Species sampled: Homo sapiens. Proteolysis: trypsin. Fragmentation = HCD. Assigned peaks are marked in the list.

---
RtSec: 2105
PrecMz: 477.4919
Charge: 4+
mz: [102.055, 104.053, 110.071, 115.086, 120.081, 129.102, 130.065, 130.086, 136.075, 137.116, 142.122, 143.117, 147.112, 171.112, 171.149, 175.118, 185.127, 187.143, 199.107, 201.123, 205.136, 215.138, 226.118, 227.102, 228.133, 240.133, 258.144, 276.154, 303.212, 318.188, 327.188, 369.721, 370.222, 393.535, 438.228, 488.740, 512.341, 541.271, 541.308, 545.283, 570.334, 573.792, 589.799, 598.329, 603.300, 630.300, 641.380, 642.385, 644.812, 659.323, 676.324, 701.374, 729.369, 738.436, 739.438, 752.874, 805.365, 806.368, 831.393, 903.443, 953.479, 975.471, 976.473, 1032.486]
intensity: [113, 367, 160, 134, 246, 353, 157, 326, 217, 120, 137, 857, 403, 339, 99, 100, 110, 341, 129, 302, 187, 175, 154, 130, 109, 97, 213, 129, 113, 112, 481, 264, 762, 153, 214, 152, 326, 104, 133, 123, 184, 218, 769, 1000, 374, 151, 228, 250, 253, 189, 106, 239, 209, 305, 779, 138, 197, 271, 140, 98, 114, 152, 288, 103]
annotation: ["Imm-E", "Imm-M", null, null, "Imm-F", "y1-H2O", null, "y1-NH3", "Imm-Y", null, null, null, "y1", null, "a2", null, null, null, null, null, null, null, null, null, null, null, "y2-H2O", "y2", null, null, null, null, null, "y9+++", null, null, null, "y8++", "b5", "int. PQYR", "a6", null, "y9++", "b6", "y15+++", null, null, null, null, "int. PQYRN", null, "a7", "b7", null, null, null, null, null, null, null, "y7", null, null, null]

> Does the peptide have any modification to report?
The answer is no.

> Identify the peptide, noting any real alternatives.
{"VVRGEGMPQYRNPFEK": "firm, 99%"}